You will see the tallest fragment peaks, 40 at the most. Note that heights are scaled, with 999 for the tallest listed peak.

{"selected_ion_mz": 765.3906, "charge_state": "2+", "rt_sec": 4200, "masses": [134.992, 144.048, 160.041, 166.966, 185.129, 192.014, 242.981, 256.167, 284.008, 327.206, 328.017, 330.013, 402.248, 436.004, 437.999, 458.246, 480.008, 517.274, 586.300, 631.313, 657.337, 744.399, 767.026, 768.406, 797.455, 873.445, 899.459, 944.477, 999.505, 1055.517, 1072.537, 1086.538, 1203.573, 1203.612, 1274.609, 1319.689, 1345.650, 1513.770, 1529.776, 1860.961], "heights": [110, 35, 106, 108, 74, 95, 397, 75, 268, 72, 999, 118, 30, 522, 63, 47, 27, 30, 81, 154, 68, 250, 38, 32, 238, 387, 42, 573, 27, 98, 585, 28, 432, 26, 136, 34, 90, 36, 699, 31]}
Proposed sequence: ALAAMQAELNDNLR (low); alternatively ALAAMQAEINDNLR (low)
Precursor neutral mass: 1528.767 Da
Peaks accounted for, assuming the first:
| m/z | ion |
|---|---|
| 1529.78 | prec |
| 1072.54 | y9 |
| 944.48 | y8 |
| 1203.57 | y10 |
| 873.45 | y7 |
| 744.40 | y6 |
| 631.31 | y5 |
| 1274.61 | y11 |
| 1055.52 | y9-NH3 |
| 1345.65 | y12 |
| 586.30 | b6 |
| 256.17 | b3 |
| 185.13 | b2 |
| 327.21 | b4 |
| 657.34 | b7 |
| 458.25 | b5 |
| 899.46 | b9 |
| 402.25 | y3 |
| 517.27 | y4 |

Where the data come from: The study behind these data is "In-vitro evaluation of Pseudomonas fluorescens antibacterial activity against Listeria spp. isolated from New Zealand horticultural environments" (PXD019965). Sample species: Pseudomonas fluorescens. Cultures grown 24 h in BHI broth, pelleted; whole-cell lysates urea-denatured, cysteines alkylated with iodoacetamide, trypsin digested; nanoLC-MS/MS on TripleTOF 6600 with information-dependent acquisition, ProteinPilot search against UniProt P. fluorescens. Sample conditions: material: cells; medium: BHI broth; time: 24 h growth; extract: whole-cell lysate, tryptic digest. Protein cleavage by trypsin. Acquisition was done on TripleTOF 6600.